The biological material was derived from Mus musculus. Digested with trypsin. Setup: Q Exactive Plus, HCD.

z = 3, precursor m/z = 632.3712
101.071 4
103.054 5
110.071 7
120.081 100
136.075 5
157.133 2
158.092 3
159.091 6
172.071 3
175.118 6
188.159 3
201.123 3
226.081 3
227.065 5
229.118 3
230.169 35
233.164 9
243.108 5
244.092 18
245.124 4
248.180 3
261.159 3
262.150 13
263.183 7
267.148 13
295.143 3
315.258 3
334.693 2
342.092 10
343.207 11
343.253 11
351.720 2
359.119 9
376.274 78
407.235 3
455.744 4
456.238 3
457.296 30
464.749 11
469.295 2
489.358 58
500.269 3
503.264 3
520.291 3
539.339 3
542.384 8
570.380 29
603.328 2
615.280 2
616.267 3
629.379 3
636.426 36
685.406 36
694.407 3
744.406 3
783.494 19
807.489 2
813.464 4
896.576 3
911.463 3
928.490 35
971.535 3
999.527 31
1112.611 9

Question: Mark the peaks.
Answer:
| m/z | ion |
|---|---|
| 376.27 | y1 +K(+229.16) |
| 489.36 | y2 +L |
| 636.43 | y3 +F |
| 783.49 | y4 +F |
| 896.58 | y5 +L |
| 343.25 | b1 +(+229.16)-L |
| 457.30 | b2 +N |
| 570.38 | b3 +I |
| 685.41 | b4 +D |
| 813.46 | b5 +Q |
| 928.49 | b6 +D |
| 999.53 | b7 +A |
| 1112.61 | b8 +L |
| 911.46 | b6-NH3 |
| 315.26 | a1 |
| 542.38 | a3 |
| 971.54 | a7 |
| 201.12 | internal ID-CO |
| 229.12 | internal ID |
| 233.16 | internal LF-CO |
| 244.09 | internal DQ |
| 261.16 | internal LF |
| 267.15 | internal FF-CO |
| 295.14 | internal FF |
| 359.12 | internal DQD |
| 101.07 | imm(Q) |
| 120.08 | imm(F) |
| 230.17 | cleaved tag |

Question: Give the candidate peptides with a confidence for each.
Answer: (+229.16)-LNIDQDALFFLK(+229.16), probability 0.99

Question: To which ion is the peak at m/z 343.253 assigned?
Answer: At m/z 343.253: b1, corresponding to the first residue (L), charge 1+.

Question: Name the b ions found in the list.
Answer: b1, b2, b3, b4, b5, b6, b7 and b8.